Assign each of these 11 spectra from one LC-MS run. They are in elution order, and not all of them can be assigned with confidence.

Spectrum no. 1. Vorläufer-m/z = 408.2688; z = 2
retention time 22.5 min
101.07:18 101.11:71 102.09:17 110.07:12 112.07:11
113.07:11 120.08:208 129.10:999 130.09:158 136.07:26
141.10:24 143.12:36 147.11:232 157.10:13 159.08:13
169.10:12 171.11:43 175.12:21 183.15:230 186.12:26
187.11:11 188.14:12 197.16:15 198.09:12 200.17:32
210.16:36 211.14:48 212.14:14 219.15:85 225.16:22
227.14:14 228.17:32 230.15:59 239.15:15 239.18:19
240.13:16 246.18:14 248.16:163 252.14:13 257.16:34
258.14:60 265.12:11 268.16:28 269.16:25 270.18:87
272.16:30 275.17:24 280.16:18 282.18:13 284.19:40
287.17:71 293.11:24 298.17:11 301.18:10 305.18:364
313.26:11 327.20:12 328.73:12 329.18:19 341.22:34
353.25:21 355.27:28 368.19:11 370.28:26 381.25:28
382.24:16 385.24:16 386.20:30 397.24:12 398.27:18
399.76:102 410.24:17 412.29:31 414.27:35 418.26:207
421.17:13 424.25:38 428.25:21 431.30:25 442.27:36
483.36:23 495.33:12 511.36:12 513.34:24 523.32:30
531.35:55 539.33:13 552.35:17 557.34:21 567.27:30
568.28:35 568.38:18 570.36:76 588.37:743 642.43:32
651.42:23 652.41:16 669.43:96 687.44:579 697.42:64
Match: KVGLLGTK
Estimated confidence: 99%
Modifications: none | Mass error: -5.6 ppm | Backbone bonds with an ion: 7 of 7 | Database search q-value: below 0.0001
Matched peaks:
147.11  y(1)+
248.16  y(2)+
305.18  y(3)+
418.26  y(4)+
531.35  y(5)+
588.37  y(6)+
687.44  y(7)+
228.17  b(2)+
398.27  b(4)+
511.36  b(5)+
568.38  b(6)+
669.43  b(7)+
129.10  y(1)-H2O+
130.09  y(1)-NH3+
230.15  y(2)-H2O+
287.17  y(3)-H2O+
513.34  y(5)-H2O+
570.36  y(6)-H2O+
210.16  b(2)-H2O+
211.14  b(2)-NH3+
268.16  b(3)-NH3+
381.25  b(4)-NH3+
651.42  b(7)-H2O+
101.11  a(1)+
200.17  a(2)+
370.28  a(4)+
483.36  a(5)+
399.76  p-NH3++
143.12  internal GL-CO
157.10  internal VG
159.08  internal GT
171.11  internal GL
270.18  internal VGL
272.16  internal LGT
284.19  internal GLL
341.22  internal GLLG
385.24  internal LLGT

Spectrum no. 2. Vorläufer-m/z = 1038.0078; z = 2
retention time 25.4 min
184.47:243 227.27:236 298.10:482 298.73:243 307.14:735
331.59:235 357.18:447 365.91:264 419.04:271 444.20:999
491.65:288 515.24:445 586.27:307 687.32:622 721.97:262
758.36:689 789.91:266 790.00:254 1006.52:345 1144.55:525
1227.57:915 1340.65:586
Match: AKAETGLLM(+15.99)GTEVATAAHC(+57.02)K
Estimated confidence: 90%
Modifications: oxidation on M9 and carbamidomethylation on C19 | Mass error: -8.5 ppm | Backbone bonds with an ion: 6 of 19 | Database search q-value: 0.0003
Matched peaks:
307.14  y(2)+
444.20  y(3)+
515.24  y(4)+
586.27  y(5)+
687.32  y(6)+
758.36  y(7)+
1227.57  y(12)-CH4SO+
1340.65  y(13)-CH4SO+
298.10  internal HC(+57.02)

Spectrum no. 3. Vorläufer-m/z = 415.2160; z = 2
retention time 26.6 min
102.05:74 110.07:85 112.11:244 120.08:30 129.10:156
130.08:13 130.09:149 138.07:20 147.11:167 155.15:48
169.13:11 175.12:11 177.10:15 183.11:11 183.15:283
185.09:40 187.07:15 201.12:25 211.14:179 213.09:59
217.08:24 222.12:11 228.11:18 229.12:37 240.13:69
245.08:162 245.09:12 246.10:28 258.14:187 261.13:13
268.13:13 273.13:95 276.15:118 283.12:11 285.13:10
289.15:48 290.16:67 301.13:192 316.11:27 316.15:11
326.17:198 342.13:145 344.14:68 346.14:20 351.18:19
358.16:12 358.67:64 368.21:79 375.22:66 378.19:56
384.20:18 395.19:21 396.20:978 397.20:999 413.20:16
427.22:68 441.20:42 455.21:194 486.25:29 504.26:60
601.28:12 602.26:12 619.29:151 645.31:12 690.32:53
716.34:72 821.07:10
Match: LPEDLDK
Estimated confidence: 75%
Other candidates: LPDELDK (prob. 5%)
These differ by one swap of neighbours.
Matched peaks for the leading candidate:
147.11  y(1)+
375.22  y(3)+
619.29  y(5)+
716.34  y(6)+
358.67  y(6)++
211.14  b(2)+
455.21  b(4)+
129.10  y(1)-H2O+
130.09  y(1)-NH3+
601.28  y(5)-H2O+
602.26  y(5)-NH3+
183.15  a(2)+
427.22  a(4)+
342.13  internal PED
344.14  internal DLD
358.16  internal EDL
102.05  imm E

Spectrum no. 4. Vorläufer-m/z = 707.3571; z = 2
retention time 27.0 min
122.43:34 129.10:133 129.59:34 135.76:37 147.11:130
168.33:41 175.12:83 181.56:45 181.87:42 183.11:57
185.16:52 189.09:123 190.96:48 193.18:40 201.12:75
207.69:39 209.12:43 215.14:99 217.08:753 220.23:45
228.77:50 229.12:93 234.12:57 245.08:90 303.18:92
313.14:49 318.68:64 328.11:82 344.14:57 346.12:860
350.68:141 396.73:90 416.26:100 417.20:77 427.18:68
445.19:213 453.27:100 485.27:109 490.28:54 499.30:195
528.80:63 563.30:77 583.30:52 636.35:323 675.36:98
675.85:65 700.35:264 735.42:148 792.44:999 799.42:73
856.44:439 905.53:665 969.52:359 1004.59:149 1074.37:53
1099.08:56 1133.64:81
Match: TDEVLGVHM(+15.99)IGAR
Estimated confidence: 99%
Modifications: oxidation on M9 | Mass error: -6.0 ppm | Backbone bonds with an ion: 10 of 12 | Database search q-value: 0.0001
Matched peaks:
175.12  y(1)+
303.18  y(3)+
416.26  y(4)+
563.30  y(5)+
700.35  y(6)+
350.68  y(6)++
799.42  y(7)+
856.44  y(8)+
969.52  y(9)+
485.27  y(9)++
217.08  b(2)+
346.12  b(3)+
445.19  b(4)+
499.30  y(5)-CH4SO+
636.35  y(6)-CH4SO+
318.68  y(6)-CH4SO++
735.42  y(7)-CH4SO+
792.44  y(8)-CH4SO+
905.53  y(9)-CH4SO+
453.27  y(9)-CH4SO++
1004.59  y(10)-CH4SO+
1133.64  y(11)-CH4SO+
328.11  b(3)-H2O+
427.18  b(4)-H2O+
189.09  a(2)+
417.20  a(4)+
675.36  p-CH4SO++
201.12  internal EV-CO
229.12  internal EV
245.08  internal DE
344.14  internal DEV

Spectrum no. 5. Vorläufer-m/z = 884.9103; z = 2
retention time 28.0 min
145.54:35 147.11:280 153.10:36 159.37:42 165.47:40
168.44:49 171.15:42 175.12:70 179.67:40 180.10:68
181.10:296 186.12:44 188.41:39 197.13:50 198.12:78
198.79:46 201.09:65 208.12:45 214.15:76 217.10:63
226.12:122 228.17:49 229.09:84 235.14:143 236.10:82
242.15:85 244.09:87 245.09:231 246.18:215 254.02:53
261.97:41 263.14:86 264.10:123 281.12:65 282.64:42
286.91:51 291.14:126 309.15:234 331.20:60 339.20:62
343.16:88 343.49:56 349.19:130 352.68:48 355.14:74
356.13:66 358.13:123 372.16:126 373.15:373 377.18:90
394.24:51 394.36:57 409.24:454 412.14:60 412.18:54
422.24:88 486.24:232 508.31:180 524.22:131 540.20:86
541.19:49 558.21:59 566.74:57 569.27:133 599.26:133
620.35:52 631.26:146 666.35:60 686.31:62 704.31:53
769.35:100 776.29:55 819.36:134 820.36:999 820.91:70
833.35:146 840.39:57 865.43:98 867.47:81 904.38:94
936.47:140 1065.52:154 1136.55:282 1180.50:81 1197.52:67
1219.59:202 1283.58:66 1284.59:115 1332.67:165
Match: M(+15.99)PQLM(+15.99)AEANNEVYVK
Estimated confidence: 99%
Modifications: oxidation on M1 and oxidation on M5 | Mass error: -6.3 ppm | Backbone bonds with an ion: 11 of 14 | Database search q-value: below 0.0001
Matched peaks:
147.11  y(1)+
246.18  y(2)+
409.24  y(3)+
508.31  y(4)+
865.43  y(7)+
936.47  y(8)+
1065.52  y(9)+
1136.55  y(10)+
1283.58  y(11)+
245.09  b(2)+
373.15  b(3)+
486.24  b(4)+
704.31  b(6)+
833.35  b(7)+
904.38  b(8)+
228.17  y(2)-H2O+
1219.59  y(11)-CH4SO+
1332.67  y(12)-CH4SO+
181.10  b(2)-CH4SO+
309.15  b(3)-CH4SO+
355.14  b(3)-H2O+
356.13  b(3)-NH3+
422.24  b(4)-CH4SO+
569.27  b(5)-CH4SO+
769.35  b(7)-CH4SO+
840.39  b(8)-CH4SO+
1197.52  b(11)-CH4SO+
217.10  a(2)+
339.20  internal PQL
343.16  internal NEV
358.13  internal NNE
686.31  internal PQLM(+15.99)AE

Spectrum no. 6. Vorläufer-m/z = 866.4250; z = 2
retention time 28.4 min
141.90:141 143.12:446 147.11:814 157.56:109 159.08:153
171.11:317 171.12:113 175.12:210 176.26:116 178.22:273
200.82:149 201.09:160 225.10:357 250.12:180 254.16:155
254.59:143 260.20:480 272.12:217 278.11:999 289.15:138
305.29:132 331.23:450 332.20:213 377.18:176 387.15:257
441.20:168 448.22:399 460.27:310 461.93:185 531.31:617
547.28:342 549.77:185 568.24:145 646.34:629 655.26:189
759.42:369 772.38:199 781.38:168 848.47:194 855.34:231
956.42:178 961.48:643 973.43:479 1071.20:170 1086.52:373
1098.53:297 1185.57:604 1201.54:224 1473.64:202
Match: AVYNVSHSDIDAEALK
Estimated confidence: 99%
Modifications: none | Mass error: -7.0 ppm | Backbone bonds with an ion: 12 of 15 | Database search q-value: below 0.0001
Matched peaks:
147.11  y(1)+
260.20  y(2)+
331.23  y(3)+
460.27  y(4)+
531.31  y(5)+
646.34  y(6)+
759.42  y(7)+
961.48  y(9)+
1098.53  y(10)+
549.77  y(10)++
1185.57  y(11)+
781.38  y(14)++
171.11  b(2)+
448.22  b(4)+
547.28  b(5)+
973.43  b(9)+
1086.52  b(10)+
1201.54  b(11)+
772.38  y(14)-H2O++
143.12  a(2)+
201.09  internal AE
225.10  internal SH
250.12  internal YN-CO
272.12  internal AEA
278.11  internal YN
377.18  internal VYN
387.15  internal DAEA

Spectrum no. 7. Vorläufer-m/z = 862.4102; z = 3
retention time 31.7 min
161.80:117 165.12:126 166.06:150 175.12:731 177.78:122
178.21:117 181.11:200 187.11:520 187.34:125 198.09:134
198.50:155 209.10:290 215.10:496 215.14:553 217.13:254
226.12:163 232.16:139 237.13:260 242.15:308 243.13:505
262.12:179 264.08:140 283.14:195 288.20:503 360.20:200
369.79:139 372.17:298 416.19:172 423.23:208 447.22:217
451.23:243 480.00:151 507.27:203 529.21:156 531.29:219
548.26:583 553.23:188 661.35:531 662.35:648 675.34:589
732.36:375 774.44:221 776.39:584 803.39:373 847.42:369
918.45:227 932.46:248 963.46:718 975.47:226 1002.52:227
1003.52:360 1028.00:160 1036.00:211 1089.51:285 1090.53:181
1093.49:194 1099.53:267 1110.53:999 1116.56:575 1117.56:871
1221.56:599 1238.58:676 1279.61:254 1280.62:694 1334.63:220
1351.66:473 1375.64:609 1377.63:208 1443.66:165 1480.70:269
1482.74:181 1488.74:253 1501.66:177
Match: DVVHATQAQM(+15.99)LHQFGGENVFQGR
Estimated confidence: 90%
Modifications: oxidation on M10 | Mass error: -5.9 ppm | Backbone bonds with an ion: 10 of 22 | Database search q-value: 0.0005
Matched peaks:
175.12  y(1)+
360.20  y(3)+
507.27  y(4)+
963.46  y(9)+
1110.53  y(10)+
1238.58  y(11)+
1375.64  y(12)+
1488.74  y(13)+
215.10  b(2)+
451.23  b(4)+
226.12  b(4)++
1221.56  y(11)-NH3+
932.46  b(9)-H2O+
187.11  a(2)+
423.23  a(4)+
262.12  internal FGG

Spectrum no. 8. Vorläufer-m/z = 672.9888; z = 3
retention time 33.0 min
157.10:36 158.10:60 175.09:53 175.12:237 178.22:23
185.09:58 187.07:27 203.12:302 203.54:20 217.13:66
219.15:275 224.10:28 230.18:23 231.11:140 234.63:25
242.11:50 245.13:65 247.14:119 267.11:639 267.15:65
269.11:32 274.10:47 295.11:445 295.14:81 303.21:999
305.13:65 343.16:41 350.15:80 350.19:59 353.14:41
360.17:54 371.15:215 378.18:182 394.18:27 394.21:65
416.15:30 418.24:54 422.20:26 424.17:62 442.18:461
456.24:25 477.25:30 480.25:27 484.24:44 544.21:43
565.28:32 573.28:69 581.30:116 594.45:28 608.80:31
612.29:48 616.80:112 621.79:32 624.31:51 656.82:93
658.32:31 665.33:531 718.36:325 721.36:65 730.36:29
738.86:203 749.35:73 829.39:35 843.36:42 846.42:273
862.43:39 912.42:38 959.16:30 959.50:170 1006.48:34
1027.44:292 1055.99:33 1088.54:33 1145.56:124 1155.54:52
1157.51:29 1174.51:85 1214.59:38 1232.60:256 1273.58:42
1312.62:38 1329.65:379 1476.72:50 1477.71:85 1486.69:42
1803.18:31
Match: M(+15.99)FFVFPSGEIQHYDKR
Estimated confidence: 99%
Modifications: oxidation on M1 | Mass error: -5.8 ppm | Backbone bonds with an ion: 14 of 15 | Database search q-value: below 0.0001
Matched peaks:
175.12  y(1)+
303.21  y(2)+
418.24  y(3)+
581.30  y(4)+
718.36  y(5)+
846.42  y(6)+
959.50  y(7)+
480.25  y(7)++
1088.54  y(8)+
1145.56  y(9)+
573.28  y(9)++
1232.60  y(10)+
616.80  y(10)++
1329.65  y(11)+
665.33  y(11)++
1476.72  y(12)+
738.86  y(12)++
295.11  b(2)+
442.18  b(3)+
829.39  y(6)-NH3+
1214.59  y(10)-H2O+
1312.62  y(11)-NH3+
656.82  y(11)-NH3++
231.11  b(2)-CH4SO+
378.18  b(3)-CH4SO+
424.17  b(3)-H2O+
477.25  b(4)-CH4SO+
624.31  b(5)-CH4SO+
267.11  a(2)+
157.10  internal PS-CO
185.09  internal PS
187.07  internal GE
217.13  internal FP-CO
219.15  internal FV-CO
224.10  internal PSG-H2O
242.11  internal PSG
245.13  internal FP
247.14  internal FV
267.15  internal FF-CO
274.10  internal SGE
295.14  internal FF
371.15  internal PSGE
394.21  internal FFV
416.15  internal HYD
484.24  internal PSGEI
544.21  internal QHYD
612.29  internal PSGEIQ
1477.71  y(12)+ 13C

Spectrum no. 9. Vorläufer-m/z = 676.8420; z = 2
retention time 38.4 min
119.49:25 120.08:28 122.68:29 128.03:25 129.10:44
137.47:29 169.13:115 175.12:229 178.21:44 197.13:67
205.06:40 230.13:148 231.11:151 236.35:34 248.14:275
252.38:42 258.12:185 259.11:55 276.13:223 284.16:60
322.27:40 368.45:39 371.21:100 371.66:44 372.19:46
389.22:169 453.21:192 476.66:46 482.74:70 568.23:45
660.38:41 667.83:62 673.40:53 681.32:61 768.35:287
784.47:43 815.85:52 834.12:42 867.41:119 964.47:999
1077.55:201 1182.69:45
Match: QFLPVSLDYDR
Estimated confidence: 99%
Modifications: none | Mass error: -5.7 ppm | Backbone bonds with an ion: 8 of 10 | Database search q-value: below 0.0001
Matched peaks:
175.12  y(1)+
453.21  y(3)+
568.23  y(4)+
681.32  y(5)+
768.35  y(6)+
867.41  y(7)+
964.47  y(8)+
482.74  y(8)++
1077.55  y(9)+
276.13  b(2)+
389.22  b(3)+
258.12  b(2)-H2O+
259.11  b(2)-NH3+
371.21  b(3)-H2O+
372.19  b(3)-NH3+
248.14  a(2)+
667.83  p-H2O++
169.13  internal PV-CO
197.13  internal PV
284.16  internal PVS
120.08  imm F

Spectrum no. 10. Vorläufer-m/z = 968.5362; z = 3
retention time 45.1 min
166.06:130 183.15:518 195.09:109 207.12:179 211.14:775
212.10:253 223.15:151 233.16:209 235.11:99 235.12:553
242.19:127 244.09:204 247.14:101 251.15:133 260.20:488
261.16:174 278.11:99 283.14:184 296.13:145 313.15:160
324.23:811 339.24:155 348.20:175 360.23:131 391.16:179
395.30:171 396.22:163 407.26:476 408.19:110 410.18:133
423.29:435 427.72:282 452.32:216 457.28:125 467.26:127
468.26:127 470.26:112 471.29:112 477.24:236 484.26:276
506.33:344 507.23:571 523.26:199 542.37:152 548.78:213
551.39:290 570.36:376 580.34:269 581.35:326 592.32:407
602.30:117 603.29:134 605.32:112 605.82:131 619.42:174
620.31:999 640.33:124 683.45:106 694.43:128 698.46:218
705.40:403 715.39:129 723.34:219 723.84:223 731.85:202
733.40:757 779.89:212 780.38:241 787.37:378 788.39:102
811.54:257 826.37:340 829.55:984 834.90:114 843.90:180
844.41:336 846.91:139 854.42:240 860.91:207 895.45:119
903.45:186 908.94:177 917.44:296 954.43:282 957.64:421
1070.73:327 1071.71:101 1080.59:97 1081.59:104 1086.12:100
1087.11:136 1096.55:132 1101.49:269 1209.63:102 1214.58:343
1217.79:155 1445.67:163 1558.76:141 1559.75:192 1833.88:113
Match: IPNTGHLPHIESFDQFIKPLIVFLK
Estimated confidence: 99%
Modifications: none | Mass error: -8.3 ppm | Backbone bonds with an ion: 15 of 24 | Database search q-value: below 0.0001
Matched peaks:
260.20  y(2)+
407.26  y(3)+
506.33  y(4)+
619.42  y(5)+
829.55  y(7)+
957.64  y(8)+
1070.73  y(9)+
1217.79  y(10)+
1086.12  y(18)++
211.14  b(2)+
620.31  b(6)+
733.40  b(7)+
484.26  b(9)++
1080.59  b(10)+
1209.63  b(11)+
605.32  b(11)++
1558.76  b(14)+
779.89  b(14)++
843.90  b(15)++
1833.88  b(16)+
917.44  b(16)++
242.19  y(2)-H2O+
602.30  b(6)-H2O+
603.29  b(6)-NH3+
715.39  b(7)-H2O+
640.33  b(12)-NH3++
834.90  b(15)-H2O++
908.94  b(16)-NH3++
183.15  a(2)+
592.32  a(6)+
705.40  a(7)+
296.13  internal TGH
313.15  internal PNT
324.23  internal PLI
339.24  internal IKP
348.20  internal HLP
360.23  internal IVF
391.16  internal FDQ
410.18  internal NTGH
423.29  internal PLIV
452.32  internal IKPL
477.24  internal PHIE
507.23  internal PNTGH
570.36  internal PLIVF
683.45  internal PLIVFL
605.82  b(11)++ 13C
780.38  b(14)++ 13C
844.41  b(15)++ 13C
1081.59  b(10)+ 13C
1559.75  b(14)+ 13C

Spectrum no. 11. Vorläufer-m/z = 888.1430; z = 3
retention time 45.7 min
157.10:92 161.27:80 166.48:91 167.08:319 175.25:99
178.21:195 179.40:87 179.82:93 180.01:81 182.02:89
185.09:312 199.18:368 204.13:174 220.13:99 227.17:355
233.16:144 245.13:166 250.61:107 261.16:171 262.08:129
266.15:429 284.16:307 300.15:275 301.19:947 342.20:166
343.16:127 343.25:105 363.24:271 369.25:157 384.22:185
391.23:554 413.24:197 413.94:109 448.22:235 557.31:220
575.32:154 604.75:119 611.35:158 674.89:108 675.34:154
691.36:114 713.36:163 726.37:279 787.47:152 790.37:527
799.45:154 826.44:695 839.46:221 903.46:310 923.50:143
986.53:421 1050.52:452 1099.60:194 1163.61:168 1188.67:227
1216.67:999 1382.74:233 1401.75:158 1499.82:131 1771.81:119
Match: LLDAIYHPPPVPSVIFLDLNM(+15.99)PGK
Estimated confidence: 99%
Modifications: oxidation on M21 | Mass error: -6.3 ppm | Backbone bonds with an ion: 14 of 23 | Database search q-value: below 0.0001
Matched peaks:
204.13  y(2)+
301.19  y(3)+
448.22  y(4)+
675.34  y(6)+
790.37  y(7)+
903.46  y(8)+
1050.52  y(9)+
1163.61  y(10)+
227.17  b(2)+
342.20  b(3)+
413.24  b(4)+
826.44  b(7)+
923.50  b(8)+
1216.67  b(11)+
1499.82  b(14)+
284.16  y(3)-NH3+
384.22  y(4)-CH4SO+
611.35  y(6)-CH4SO+
726.37  y(7)-CH4SO+
839.46  y(8)-CH4SO+
986.53  y(9)-CH4SO+
1099.60  y(10)-CH4SO+
1382.74  b(13)-H2O+
199.18  a(2)+
1188.67  a(11)+
157.10  internal PS-CO
167.08  internal PS-H2O
185.09  internal PS
233.16  internal IF-CO
261.16  internal IF
262.08  internal NM(+15.99)
300.15  internal LDA
343.16  internal DLN
391.23  internal PPPV
575.32  internal PPPVPS

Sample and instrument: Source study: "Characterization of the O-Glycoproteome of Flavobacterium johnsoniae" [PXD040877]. The biological material was derived from Flavobacterium johnsoniae UW101. Experimental condition: strain: UW101; material: soluble fraction; extract: SDS-PAGE gel bands, trypsin digest. Peptides were generated by digestion with trypsin. Acquisition instrument: Orbitrap Fusion Lumos.